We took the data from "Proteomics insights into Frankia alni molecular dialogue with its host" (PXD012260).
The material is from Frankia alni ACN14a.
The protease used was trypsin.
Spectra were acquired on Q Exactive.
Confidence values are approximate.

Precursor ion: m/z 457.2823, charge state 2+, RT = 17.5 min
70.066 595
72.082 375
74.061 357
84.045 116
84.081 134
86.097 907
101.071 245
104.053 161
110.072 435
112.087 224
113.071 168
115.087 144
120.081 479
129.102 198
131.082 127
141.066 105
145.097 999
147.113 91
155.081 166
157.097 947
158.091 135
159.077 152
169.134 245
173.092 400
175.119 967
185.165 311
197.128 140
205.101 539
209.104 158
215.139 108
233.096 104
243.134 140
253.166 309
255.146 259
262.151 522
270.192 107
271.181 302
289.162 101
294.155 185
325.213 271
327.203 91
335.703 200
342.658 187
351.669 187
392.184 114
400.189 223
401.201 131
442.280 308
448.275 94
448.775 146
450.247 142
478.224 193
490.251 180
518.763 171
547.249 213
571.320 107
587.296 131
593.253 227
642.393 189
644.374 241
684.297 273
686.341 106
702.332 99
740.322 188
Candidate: LRATSLPR
P(correct): 99%
Alternative assignments: none close
Modifications: none
Elemental formula: C39H72N14O11
Theoretical neutral mass: 912.5505 Da
Precursor mass error: -0.5 ppm
Matched intensity: 28%
Bond coverage: 4 of 7
From protein: Macro domain-containing protein (FRAAL0952, Q0RS47)
Protein positions: 51-58
Measured neutral mass: 912.550 Da
Order not shown by the fragments: L1-R2, A3-T4, S5-L6
Peak labels:
  70.066 Imm-P
  74.061 Imm-T
  86.097 Imm-L/I
  112.087 Imm-R-17
  158.091 y1-17
  175.119 y1
  253.166 b2-17
  255.146 y2-17
  270.192 b2
  442.280 b4
  448.275 precursor-18^2
  642.393 b6
  644.374 y6